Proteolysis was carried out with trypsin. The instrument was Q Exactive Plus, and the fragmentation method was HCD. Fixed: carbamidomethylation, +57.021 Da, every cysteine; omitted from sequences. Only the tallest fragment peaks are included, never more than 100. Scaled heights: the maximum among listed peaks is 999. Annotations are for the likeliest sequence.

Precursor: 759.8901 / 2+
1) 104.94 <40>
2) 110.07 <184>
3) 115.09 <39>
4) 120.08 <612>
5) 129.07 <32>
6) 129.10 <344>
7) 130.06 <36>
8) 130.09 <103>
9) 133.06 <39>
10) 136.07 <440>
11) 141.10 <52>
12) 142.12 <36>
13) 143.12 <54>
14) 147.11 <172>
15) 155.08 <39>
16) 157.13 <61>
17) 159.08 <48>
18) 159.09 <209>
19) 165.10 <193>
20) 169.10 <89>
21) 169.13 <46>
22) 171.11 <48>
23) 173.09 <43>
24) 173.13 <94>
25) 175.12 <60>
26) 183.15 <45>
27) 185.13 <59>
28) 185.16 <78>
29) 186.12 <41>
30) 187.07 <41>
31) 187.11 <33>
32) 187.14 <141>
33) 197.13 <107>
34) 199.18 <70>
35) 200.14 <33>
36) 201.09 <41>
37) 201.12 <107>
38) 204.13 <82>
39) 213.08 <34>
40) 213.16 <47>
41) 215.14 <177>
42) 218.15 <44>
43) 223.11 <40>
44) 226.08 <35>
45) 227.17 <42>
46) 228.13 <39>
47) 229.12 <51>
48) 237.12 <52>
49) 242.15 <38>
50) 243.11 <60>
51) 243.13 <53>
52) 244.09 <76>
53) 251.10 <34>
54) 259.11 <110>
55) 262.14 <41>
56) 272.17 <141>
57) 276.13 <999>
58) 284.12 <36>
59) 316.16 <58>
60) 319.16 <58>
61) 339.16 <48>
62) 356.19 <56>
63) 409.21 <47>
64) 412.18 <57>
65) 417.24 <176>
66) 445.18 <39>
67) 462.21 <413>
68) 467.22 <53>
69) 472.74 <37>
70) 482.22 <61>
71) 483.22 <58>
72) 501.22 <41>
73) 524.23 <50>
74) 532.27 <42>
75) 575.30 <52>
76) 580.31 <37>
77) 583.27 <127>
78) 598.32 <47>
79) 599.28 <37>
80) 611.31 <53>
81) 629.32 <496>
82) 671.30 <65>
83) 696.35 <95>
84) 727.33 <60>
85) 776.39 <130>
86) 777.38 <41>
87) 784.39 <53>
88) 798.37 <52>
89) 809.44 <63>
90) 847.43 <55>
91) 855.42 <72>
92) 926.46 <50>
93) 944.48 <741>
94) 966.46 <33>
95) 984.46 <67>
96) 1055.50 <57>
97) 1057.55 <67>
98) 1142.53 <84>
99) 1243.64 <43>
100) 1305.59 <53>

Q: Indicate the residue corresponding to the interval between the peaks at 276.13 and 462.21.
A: Peak-to-peak difference 186.08; matches tryptophan (W), residue mass 186.08.

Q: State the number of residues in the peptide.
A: Number of residues: 13.

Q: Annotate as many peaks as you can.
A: 147.11 (y1 +K), 218.15 (y2 +A), 417.24 (y4 +AQ), 532.27 (y5 +D), 629.32 (y6 +P), 776.39 (y7 +F), 847.43 (y8 +A), 944.48 (y9 +P), 472.74 (y9(2+)), 1057.55 (y10 +I), 1243.64 (y11 +W), 276.13 (b2 +FQ), 462.21 (b3 +W), 575.30 (b4 +I), 129.10 (y1-H2O), 130.09 (y1-NH3), 200.14 (y2-H2O), 201.12 (y2-NH3), 611.31 (y6-H2O), 926.46 (y9-H2O), 259.11 (b2-NH3), 445.18 (b3-NH3), 141.10 (internal PA-CO), 159.08 (internal DA-CO), 169.10 (internal PA), 187.07 (internal DA), 213.08 (internal PD), 284.12 (internal PDA), 316.16 (internal PAF), 412.18 (internal PDAQ), 483.22 (internal PDAQA), 599.28 (internal PAFPDA), 120.08 (imm(F)), 159.09 (imm(W))

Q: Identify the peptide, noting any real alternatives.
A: FQWIPAFPDAQAK
Match probability: 0.99

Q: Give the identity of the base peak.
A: What appears at m/z 276.13 is b2, namely the first 2 residues (FQ), charge 1+.

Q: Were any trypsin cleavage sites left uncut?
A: None.

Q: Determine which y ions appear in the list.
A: y1, y2, y4, y5, y6, y7, y8, y9, y10 and y11.

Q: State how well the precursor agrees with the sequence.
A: That is an error of -0.7 ppm, since the calculated m/z is 759.8906.